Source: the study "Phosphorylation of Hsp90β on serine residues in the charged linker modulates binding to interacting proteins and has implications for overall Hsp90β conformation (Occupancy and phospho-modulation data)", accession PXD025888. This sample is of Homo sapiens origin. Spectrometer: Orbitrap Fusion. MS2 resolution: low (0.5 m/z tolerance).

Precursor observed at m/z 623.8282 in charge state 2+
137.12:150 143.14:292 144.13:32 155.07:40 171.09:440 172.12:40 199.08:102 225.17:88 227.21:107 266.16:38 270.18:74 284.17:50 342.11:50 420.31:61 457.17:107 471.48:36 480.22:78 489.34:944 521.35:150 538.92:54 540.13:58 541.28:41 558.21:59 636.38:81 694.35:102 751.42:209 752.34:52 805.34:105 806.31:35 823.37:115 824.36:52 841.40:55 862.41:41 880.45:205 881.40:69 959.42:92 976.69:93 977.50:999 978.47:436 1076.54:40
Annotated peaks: [(977.50, "y8"), (489.34, "y8(2+)"), (171.09, "b2"), (978.47, "y8 M+1"), (143.14, "a2"), (751.42, "y6"), (880.45, "y7"), (137.12, "y1-H2O"), (521.35, "y4"), (959.42, "y8-H2O"), (636.38, "y5"), (480.22, "y8-H2O(2+)"), (270.18, "b3"), (881.40, "y7 M+1"), (420.31, "y3"), (538.92, "y9(2+)"), (752.34, "y6 M+1"), (284.17, "y2"), (862.41, "y7-H2O"), (155.07, "y1"), (1076.54, "y9"), (266.16, "y2-H2O")]
Candidates, best first: {"GLVPEDDTK(+8)EK(+8)": 0.99}
Modified residues: a heavy SILAC label on K9 and a heavy SILAC label on K11; Calculated mass: 1245.6423 Da; Error: -0.4 ppm; Taxon: Homo sapiens; Order not shown by the fragments: G1-L2